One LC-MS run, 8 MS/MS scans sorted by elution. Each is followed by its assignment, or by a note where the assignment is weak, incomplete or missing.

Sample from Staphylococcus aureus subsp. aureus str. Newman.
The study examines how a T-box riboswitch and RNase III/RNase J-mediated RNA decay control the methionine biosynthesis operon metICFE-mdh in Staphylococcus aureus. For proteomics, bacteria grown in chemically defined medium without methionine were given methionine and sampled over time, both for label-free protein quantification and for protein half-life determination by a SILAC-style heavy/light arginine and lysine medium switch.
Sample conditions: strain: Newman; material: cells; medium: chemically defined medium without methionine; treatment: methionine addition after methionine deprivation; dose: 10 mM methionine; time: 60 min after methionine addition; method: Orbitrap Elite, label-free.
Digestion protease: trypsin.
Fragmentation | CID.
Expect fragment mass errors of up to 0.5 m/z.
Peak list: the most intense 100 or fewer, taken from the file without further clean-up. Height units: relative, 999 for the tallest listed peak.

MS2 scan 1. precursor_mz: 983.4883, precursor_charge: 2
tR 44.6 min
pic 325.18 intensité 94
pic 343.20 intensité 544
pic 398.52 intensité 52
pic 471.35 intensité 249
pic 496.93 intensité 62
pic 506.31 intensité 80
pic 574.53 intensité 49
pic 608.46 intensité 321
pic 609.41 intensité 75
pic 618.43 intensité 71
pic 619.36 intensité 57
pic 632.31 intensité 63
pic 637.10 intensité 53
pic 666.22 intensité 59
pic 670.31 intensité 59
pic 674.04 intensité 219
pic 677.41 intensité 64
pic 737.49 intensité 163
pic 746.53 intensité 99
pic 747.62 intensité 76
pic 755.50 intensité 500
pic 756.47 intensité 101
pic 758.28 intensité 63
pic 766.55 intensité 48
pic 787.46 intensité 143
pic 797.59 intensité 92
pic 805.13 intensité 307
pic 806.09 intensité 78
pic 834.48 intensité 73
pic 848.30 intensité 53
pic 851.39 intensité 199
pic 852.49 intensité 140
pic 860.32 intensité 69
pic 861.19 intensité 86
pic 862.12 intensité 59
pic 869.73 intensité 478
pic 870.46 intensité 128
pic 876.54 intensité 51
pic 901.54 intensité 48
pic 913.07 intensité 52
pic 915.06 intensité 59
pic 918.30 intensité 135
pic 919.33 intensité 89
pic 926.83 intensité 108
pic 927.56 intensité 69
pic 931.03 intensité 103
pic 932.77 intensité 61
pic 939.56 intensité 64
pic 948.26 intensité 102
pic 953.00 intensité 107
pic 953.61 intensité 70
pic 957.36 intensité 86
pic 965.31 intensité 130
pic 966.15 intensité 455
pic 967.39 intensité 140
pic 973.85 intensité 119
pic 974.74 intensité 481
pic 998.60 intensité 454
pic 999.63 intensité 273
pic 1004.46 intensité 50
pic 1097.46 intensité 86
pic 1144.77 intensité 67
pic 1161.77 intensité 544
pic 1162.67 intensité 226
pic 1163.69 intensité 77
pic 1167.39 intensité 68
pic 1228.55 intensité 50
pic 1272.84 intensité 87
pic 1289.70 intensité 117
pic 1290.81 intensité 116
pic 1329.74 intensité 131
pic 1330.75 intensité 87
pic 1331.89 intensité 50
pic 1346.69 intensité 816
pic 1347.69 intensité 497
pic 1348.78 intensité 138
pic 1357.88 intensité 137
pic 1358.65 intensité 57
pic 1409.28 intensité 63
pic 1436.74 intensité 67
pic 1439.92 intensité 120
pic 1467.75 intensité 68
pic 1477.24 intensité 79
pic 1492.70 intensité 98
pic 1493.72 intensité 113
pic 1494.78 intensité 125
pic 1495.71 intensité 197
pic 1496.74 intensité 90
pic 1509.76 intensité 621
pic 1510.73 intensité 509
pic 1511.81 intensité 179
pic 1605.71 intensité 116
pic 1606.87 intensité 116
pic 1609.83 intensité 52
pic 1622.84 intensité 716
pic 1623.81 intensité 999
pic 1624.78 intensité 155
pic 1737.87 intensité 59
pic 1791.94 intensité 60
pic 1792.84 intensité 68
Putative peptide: INEVYGQYFNEHKPAR isolated at M+1
Match probability: 99%
Modified residues: none
Theoretical neutral mass: 1963.9541 Da
Backbone bonds with an ion: 13 of 15
Fragment ions: y11 = 1346.69, b13 = 1622.84, y12 = 1509.76, y3 = 343.20, y9 = 1161.77, y12 13C = 1510.73, y12^2 = 755.50, y11 13C = 1347.69, y14^2 = 869.73, y8 = 998.60, y5 = 608.46, y13^2 = 805.13, y8 13C = 999.63, y4 = 471.35, y9 13C = 1162.67, y11^2 = 674.04, y7 = 851.39, y6 = 737.49, b7-NH3 = 787.46, y7 13C = 852.49, y11-NH3 = 1329.74, b12 = 1494.78, prec-H2O^2 = 973.85, y10 = 1289.70, y10 13C = 1290.81, b13-NH3 = 1605.71, b13-NH3 13C = 1606.87, y12-NH3 13C = 1493.72, y15^2 = 926.83, y12-H2O^2 = 746.53, y12-NH3 = 1492.70, y3-H2O = 325.18, y11-NH3 13C = 1330.75, b9-NH3 = 1097.46, y5 13C = 609.41, y7-NH3 = 834.48, a8 = 939.56, y14 = 1737.87, b5 = 619.36, b10 = 1228.55

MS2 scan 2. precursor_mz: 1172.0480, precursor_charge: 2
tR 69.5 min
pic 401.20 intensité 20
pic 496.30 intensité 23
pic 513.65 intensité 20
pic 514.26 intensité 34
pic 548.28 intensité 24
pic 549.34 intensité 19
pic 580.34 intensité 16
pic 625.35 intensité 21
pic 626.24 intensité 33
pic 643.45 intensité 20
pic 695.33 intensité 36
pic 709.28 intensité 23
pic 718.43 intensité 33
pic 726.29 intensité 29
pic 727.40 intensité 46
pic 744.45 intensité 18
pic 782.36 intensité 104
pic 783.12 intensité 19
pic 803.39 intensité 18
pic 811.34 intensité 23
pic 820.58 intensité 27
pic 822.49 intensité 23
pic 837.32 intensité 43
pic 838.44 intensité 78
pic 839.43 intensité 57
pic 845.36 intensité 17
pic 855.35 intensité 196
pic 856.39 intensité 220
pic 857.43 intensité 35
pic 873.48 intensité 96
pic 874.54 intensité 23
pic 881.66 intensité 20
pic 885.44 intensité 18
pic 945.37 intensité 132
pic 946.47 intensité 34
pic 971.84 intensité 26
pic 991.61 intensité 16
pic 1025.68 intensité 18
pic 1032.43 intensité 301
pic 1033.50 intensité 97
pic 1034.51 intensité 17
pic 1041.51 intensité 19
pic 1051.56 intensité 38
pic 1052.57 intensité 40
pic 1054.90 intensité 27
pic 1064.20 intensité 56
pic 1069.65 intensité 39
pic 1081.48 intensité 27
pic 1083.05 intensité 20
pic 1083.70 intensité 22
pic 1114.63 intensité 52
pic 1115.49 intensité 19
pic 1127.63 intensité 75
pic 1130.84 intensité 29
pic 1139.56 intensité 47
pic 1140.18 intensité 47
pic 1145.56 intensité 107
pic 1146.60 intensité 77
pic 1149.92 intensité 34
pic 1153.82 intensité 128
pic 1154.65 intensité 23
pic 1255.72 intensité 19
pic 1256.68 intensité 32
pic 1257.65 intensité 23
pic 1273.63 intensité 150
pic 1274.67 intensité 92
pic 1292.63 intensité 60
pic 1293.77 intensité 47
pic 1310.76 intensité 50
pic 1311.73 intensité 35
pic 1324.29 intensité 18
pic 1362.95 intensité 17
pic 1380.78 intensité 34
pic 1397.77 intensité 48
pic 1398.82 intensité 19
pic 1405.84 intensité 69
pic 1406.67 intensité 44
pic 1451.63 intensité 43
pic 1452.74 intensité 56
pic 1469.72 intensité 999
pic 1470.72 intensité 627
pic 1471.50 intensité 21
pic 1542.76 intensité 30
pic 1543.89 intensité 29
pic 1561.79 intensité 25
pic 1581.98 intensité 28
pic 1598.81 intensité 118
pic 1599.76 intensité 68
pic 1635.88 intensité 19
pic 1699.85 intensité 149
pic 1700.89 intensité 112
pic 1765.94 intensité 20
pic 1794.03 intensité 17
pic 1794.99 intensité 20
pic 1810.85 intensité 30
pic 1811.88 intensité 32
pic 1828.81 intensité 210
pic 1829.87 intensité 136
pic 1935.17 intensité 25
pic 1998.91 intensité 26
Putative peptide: NTQGIETEPVQLSYSM[+15.9949]SAQDK isolated at M+1
Match probability: 99%
Modified residues: oxidation on M16
Theoretical neutral mass: 2341.0744 Da
Backbone bonds with an ion: 15 of 20
Fragment ions: y13 = 1469.72, y13 13C = 1470.72, y9 = 1032.43, b8-NH3 = 856.39, y16 = 1828.81, b8-H2O = 855.35, y11 = 1273.63, y15 = 1699.85, y16 13C = 1829.87, y8 = 945.37, y14 = 1598.81, y15 13C = 1700.89, y10 = 1145.56, y7 = 782.36, y9 13C = 1033.50, b8 = 873.48, y11 13C = 1274.67, y10 13C = 1146.60, y10-H2O = 1127.63, y14 13C = 1599.76, b12-H2O = 1292.63, y13-NH3 = 1452.74, y19^2 = 1064.20, y20^2 = 1114.63, b12 = 1310.76, b13 = 1397.77, b7-NH3 = 727.40, y13-H2O = 1451.63, b10-NH3 = 1052.57, b10 = 1069.65, b10-H2O = 1051.56, y6 = 695.33, b12 13C = 1311.73, b8-NH3 13C = 857.43, b5 = 514.26, b13-NH3 = 1380.78, y8 13C = 946.47, b6-NH3 = 626.24, y16-H2O = 1810.85, b14-H2O = 1542.76, y18 = 1998.91, y5 = 548.28, b5-H2O = 496.30, b8 13C = 874.54, b6-H2O = 625.35, b4 = 401.20, b13 13C = 1398.82

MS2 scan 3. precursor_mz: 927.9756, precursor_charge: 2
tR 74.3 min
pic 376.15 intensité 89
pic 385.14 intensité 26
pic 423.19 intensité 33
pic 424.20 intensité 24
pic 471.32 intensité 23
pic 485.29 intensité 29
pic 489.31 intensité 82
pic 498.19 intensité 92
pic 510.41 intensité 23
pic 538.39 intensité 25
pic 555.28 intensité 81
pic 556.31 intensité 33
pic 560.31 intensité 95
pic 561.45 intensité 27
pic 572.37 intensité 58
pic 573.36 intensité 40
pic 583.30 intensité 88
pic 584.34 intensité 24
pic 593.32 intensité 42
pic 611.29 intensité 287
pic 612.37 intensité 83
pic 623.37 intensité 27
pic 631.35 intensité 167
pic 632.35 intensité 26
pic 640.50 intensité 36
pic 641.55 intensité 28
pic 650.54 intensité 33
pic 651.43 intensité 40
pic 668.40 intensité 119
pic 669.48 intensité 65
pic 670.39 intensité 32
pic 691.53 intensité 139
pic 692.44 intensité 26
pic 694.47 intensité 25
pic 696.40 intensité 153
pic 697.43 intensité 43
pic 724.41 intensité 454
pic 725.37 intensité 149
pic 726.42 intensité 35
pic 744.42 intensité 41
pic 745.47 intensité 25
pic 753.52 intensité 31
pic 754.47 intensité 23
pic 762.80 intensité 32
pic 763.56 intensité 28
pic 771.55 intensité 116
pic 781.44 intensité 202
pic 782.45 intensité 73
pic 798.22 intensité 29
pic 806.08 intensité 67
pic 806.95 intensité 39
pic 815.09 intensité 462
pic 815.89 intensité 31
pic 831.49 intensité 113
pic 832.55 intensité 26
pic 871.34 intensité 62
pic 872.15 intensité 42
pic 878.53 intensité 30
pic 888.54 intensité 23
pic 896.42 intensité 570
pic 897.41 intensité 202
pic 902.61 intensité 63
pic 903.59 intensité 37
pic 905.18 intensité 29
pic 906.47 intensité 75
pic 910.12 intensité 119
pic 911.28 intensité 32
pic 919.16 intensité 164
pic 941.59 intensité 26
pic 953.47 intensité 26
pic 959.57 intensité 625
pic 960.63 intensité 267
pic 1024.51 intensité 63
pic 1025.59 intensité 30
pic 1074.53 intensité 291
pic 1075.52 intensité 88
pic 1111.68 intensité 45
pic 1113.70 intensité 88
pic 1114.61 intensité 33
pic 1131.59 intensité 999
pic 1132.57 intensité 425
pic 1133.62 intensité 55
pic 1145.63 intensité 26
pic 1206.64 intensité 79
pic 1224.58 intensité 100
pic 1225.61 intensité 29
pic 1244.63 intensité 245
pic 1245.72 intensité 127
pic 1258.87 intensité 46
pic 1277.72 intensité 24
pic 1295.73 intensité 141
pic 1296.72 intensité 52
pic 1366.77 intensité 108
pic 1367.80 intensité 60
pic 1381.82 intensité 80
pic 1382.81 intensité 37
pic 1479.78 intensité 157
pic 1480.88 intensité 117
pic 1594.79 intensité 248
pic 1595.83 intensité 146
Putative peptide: IISC[+57.0215]HIGN[+0.9840]GASIAAIDGGK
Match probability: 99%
Modified residues: carbamidomethylation on C4 and deamidation on N8
Theoretical neutral mass: 1853.9305 Da
Precursor error: +3.3 ppm
Backbone bonds with an ion: 15 of 18
Fragment ions: y13 = 1131.59, y11 = 959.57, b8 = 896.42, y17^2 = 815.09, b6 = 724.41, y13 13C = 1132.57, y12 = 1074.53, b5 = 611.29, y11 13C = 960.63, b16 = 1594.79, y14 = 1244.63, b7 = 781.44, b8 13C = 897.41, y7 = 631.35, prec-H2O^2 = 919.16, b15 = 1479.78, a6 = 696.40, b6 13C = 725.37, b16 13C = 1595.83, b13 = 1295.73, y15^2 = 691.53, y14 13C = 1245.72, b15 13C = 1480.88, y16^2 = 771.55, y9 = 831.49, b14 = 1366.77, b12 = 1224.58, y6 = 560.31, y4 = 376.15, a5 = 583.30, y12 13C = 1075.52, b5 13C = 612.37, y5 = 489.31, y15 = 1381.82, b12-H2O = 1206.64, b7 13C = 782.45, y10 = 902.61, b10 = 1024.51, b14 13C = 1367.80, b13 13C = 1296.72, b11 = 1111.68, b5-H2O = 593.32, y8 = 744.42, y10 13C = 903.59, y15 13C = 1382.81, a7 = 753.52, b8-H2O = 878.53, b10 13C = 1025.59, b12 13C = 1225.61, y6 13C = 561.45, y7 13C = 632.35, y11-H2O = 941.59, y9 13C = 832.55, b9 = 953.47, y8 13C = 745.47, b13-H2O = 1277.72

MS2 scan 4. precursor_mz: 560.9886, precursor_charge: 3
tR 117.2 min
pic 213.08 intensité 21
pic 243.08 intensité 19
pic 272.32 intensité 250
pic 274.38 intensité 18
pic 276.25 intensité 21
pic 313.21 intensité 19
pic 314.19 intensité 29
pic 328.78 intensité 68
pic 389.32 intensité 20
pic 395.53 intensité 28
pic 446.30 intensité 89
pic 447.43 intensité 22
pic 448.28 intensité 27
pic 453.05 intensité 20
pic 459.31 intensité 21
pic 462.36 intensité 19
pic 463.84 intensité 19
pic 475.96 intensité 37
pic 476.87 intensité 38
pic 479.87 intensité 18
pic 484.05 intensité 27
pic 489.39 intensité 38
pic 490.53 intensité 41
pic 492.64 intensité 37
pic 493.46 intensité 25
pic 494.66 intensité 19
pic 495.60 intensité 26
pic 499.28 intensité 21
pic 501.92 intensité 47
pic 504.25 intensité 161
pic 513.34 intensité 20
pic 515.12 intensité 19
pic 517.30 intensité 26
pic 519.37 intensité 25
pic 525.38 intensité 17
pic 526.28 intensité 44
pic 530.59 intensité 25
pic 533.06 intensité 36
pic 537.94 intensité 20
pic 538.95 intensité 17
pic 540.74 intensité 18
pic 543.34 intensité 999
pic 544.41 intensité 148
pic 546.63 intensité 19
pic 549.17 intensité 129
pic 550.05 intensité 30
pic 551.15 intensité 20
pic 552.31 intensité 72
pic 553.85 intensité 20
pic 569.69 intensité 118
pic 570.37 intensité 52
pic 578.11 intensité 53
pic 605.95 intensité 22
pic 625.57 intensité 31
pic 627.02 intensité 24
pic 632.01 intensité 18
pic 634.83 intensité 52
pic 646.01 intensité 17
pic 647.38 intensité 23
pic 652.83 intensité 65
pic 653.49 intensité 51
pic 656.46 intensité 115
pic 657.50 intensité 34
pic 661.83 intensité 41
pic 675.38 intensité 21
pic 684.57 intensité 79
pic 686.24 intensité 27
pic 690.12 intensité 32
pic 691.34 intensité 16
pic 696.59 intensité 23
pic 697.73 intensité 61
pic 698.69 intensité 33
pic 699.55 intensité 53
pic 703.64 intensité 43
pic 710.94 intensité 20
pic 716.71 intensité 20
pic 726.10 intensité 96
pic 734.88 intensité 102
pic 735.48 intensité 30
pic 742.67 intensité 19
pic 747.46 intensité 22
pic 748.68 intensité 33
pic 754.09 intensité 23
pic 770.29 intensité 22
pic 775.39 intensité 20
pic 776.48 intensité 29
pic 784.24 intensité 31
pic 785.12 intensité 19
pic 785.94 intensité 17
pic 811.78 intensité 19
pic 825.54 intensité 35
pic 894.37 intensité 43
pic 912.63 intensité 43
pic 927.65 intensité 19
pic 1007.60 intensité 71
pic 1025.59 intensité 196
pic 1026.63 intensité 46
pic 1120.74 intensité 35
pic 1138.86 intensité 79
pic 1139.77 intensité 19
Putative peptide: VITPELN[+0.9840]GSILPGITR
Match probability: 95%
Modified residues: deamidation on N7
Theoretical neutral mass: 1679.9458 Da
Precursor error: -1.1 ppm
Backbone bonds with an ion: 10 of 15
Fragment ions: y5 = 543.34, y5^2 = 272.32, b10 = 1025.59, b10-H2O^2 = 504.25, y5 13C = 544.41, b11^2 = 569.69, y6 = 656.46, y14^2 = 734.88, y14-H2O^2 = 726.10, y4 = 446.30, b10-H2O = 1007.60, b6 = 653.49, b10 13C = 1026.63, b9 = 912.63, b8 = 825.54, y6 13C = 657.50, b3 = 314.19, y4 13C = 447.43, y2 = 276.25, y3 = 389.32

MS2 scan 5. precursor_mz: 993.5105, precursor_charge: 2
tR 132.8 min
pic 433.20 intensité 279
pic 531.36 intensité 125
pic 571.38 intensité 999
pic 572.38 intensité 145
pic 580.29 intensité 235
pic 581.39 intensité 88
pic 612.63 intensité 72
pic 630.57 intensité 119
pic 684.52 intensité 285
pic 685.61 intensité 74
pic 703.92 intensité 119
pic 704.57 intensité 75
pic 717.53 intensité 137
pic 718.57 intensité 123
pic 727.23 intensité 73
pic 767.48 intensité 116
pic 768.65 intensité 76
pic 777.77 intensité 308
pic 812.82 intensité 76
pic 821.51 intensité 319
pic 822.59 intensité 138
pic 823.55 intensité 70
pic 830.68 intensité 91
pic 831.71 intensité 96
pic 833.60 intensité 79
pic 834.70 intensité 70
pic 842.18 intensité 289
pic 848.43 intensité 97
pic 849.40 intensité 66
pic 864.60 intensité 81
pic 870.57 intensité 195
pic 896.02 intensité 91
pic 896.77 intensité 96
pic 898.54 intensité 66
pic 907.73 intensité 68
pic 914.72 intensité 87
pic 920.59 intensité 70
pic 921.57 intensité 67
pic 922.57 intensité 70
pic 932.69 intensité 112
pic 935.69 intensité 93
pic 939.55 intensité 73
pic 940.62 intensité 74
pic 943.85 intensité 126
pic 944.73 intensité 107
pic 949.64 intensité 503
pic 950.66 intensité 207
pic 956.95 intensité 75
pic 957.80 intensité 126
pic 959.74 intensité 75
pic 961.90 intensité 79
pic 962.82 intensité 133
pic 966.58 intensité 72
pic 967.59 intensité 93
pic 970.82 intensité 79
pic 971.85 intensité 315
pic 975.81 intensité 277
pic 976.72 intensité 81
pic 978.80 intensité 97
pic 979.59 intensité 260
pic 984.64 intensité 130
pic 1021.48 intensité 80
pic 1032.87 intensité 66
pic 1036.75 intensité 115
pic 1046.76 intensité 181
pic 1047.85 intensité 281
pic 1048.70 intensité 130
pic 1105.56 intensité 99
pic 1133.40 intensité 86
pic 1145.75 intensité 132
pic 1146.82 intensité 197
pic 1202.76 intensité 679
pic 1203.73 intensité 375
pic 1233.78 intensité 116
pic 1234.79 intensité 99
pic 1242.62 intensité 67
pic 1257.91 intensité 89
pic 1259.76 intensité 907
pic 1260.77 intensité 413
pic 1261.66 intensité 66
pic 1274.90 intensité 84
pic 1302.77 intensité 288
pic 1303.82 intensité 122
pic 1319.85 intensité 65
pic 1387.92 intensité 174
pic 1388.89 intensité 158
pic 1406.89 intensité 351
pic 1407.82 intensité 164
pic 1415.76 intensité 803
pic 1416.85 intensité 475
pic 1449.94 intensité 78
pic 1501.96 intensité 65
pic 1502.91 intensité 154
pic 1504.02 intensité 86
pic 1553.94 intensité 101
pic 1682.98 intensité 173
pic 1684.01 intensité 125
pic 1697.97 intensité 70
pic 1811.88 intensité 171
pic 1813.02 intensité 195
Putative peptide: [+57.0215]-FVEFFGPGVQHLPLADR
Match probability: 70%
Lower-ranked matches: other, 30%
Fragment ions: y5 = 571.38, y12 = 1259.76, b12 = 1415.76, y11 = 1202.76, y8 = 949.64, b12 13C = 1416.85, y12 13C = 1260.77, y11 13C = 1203.73, y13 = 1406.89, y7 = 821.51, y14^2 = 777.77, y15^2 = 842.18, b11 = 1302.77, y6 = 684.52, b3 = 433.20, b4 = 580.29, y8 13C = 950.66, b16 13C = 1813.02, y15 = 1682.98, b16 = 1811.88, y13 13C = 1407.82, y5 13C = 572.38, y7 13C = 822.59, y9 = 1048.70, prec-H2O^2 = 984.64, y15 13C = 1684.01, b11 13C = 1303.82, y13^2 = 703.92, y12^2 = 630.57, y14 = 1553.94, y10 = 1105.56, b4 13C = 581.39, y6 13C = 685.61, b8-H2O = 920.59

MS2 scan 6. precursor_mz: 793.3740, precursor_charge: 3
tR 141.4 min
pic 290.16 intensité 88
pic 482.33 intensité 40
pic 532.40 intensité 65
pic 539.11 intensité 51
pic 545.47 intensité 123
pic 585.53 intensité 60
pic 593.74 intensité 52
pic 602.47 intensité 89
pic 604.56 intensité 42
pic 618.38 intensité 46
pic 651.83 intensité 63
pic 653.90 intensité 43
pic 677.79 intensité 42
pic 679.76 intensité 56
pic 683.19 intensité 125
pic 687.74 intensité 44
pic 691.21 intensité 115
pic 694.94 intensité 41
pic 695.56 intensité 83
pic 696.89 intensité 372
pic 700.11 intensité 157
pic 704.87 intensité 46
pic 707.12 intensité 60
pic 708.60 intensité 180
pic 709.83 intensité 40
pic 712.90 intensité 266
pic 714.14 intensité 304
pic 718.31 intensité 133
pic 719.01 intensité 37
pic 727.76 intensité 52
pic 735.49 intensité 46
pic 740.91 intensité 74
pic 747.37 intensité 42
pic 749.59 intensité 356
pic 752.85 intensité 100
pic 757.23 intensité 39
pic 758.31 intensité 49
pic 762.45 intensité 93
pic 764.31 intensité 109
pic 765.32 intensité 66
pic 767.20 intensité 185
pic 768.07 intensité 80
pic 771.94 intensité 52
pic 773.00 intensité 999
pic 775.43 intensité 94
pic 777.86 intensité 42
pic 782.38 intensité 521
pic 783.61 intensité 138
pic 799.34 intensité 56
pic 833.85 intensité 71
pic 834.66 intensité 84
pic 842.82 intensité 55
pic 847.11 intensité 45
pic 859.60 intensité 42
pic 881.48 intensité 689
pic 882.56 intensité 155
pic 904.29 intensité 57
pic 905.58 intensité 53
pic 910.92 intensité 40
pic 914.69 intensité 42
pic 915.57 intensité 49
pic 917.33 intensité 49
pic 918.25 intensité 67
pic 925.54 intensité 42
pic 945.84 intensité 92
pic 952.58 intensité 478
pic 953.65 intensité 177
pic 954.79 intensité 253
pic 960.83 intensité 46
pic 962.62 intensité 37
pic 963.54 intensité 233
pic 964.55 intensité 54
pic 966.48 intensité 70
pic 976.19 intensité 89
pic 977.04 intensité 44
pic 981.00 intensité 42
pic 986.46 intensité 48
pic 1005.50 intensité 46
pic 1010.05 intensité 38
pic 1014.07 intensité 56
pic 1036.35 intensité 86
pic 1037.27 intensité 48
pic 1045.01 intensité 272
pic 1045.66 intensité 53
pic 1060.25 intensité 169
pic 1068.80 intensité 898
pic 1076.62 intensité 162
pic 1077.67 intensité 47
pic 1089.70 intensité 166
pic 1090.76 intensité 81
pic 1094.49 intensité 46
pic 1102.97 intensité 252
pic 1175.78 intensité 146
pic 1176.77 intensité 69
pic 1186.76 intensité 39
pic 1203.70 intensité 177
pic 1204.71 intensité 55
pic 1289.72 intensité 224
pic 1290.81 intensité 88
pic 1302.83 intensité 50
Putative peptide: unknown

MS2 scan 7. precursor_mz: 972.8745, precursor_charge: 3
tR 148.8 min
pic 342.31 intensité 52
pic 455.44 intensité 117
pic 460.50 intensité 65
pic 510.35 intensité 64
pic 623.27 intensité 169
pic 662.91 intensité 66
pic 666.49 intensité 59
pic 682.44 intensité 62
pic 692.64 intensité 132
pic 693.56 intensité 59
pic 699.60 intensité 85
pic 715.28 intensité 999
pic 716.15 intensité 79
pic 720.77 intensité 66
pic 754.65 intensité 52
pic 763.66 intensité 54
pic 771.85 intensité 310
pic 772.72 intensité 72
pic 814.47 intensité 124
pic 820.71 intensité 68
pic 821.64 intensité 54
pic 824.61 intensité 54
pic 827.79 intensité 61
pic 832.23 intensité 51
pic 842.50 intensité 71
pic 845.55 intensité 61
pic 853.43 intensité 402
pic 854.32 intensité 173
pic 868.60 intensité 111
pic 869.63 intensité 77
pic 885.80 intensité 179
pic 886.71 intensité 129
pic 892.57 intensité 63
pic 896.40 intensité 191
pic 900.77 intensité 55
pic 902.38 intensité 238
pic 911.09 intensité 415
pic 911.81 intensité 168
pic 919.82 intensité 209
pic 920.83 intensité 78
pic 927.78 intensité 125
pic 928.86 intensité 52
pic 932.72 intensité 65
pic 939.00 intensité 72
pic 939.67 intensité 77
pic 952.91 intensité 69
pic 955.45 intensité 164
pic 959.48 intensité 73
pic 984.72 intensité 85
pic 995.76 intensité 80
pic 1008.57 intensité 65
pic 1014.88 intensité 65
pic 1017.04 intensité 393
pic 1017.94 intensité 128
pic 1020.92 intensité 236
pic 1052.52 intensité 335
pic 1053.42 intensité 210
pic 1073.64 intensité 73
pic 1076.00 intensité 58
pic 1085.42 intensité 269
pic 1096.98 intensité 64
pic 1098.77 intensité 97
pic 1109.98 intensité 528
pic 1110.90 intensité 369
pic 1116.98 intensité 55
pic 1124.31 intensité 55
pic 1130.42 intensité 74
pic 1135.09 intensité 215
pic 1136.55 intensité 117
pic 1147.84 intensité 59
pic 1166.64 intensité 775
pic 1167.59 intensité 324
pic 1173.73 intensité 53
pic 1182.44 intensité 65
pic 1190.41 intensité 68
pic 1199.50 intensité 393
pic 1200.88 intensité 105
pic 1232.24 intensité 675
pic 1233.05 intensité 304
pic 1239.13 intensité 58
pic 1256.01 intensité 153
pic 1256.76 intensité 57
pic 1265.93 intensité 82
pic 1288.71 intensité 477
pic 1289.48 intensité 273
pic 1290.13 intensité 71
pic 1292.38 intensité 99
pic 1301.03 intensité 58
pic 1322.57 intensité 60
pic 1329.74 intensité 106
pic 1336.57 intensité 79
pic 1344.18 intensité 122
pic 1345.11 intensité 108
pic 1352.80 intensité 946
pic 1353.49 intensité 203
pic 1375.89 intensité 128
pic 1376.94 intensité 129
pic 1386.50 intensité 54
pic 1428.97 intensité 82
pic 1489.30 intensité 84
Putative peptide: [+57.0215]-GVQLMLDAVIDYLPSPLDVKPIIGHR
Match probability: 70%
Lower-ranked matches: other, 30%
Fragment ions: y13^2 = 715.28, y21^2 = 1166.64, y20^2 = 1109.98, y23^2 = 1288.71, y15^2 = 853.43, y18^2 = 1017.04, y19^2 = 1052.52, y14^2 = 771.85, y8 = 919.82, b16^2 = 885.80, y6 = 692.64, b12 13C = 1376.94, b12 = 1375.89, b7 = 814.47, b4 = 455.44, b9 = 984.72, b23-H2O^2 = 1265.93, y13 = 1428.97, y8 13C = 920.83, y7 = 820.71, b6-NH3 = 682.44, y10 = 1147.84, y6 13C = 693.56, y12^2 = 666.49, b3 = 342.31

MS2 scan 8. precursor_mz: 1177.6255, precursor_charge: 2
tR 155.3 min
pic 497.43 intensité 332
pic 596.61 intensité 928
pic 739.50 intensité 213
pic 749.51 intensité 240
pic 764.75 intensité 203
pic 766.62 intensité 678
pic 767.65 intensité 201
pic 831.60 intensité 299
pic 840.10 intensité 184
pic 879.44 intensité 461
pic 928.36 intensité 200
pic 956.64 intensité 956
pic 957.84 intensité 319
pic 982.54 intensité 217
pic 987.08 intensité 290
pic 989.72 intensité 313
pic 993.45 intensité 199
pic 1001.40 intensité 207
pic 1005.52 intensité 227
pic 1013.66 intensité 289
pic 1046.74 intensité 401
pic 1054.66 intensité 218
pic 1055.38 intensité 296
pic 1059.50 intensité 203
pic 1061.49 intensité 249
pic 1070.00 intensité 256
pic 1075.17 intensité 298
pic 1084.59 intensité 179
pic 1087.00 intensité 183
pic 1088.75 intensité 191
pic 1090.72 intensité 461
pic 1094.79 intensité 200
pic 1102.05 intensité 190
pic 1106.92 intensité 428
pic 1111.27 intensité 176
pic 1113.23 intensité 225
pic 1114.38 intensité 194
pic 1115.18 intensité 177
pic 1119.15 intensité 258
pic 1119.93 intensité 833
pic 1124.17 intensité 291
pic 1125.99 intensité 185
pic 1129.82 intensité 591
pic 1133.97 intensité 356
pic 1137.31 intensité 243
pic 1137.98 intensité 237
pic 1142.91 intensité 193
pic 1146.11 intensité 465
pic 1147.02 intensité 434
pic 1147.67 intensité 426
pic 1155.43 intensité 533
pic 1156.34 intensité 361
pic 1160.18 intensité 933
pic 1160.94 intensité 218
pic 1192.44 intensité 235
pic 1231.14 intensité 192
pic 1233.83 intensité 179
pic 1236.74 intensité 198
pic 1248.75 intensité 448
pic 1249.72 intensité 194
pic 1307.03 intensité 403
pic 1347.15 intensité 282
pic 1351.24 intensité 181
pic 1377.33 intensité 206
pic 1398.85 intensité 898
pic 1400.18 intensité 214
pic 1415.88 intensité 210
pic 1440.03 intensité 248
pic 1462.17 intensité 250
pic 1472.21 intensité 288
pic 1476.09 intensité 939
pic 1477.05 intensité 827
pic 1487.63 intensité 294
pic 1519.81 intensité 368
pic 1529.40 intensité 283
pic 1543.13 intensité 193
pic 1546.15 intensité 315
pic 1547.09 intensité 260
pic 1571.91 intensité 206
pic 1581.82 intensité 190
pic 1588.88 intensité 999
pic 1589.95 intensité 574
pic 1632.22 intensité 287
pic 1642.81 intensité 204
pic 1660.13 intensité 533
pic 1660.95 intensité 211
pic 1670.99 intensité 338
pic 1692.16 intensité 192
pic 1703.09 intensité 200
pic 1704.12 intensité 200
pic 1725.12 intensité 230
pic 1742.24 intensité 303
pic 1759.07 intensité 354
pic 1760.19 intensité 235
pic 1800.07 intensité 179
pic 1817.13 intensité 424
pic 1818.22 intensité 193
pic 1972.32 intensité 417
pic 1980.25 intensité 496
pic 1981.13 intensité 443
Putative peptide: [+57.0215]-VLINVVNFYENLLNNYKEV
Match probability: 70%
Lower-ranked matches: other, 30%
Fragment ions: b8 = 956.64, b12 = 1476.09, b5 = 596.61, y11 = 1398.85, b9 = 1119.93, b12 13C = 1477.05, y6 = 766.62, y13 = 1660.13, b16 = 1980.25, y7 = 879.44, b10 = 1248.75, b16 13C = 1981.13, y9 = 1106.92, b15 = 1817.13, y16 = 1972.32, y14 = 1759.07, b4 = 497.43, b8 13C = 957.84, y12 = 1546.15, y12 13C = 1547.09, y6-NH3 = 749.51, y14 13C = 1760.19, y13 13C = 1660.95, y6 13C = 767.65, b14 = 1703.09, b14 13C = 1704.12, b10 13C = 1249.72, b15 13C = 1818.22, y9-H2O = 1088.75, b15-NH3 = 1800.07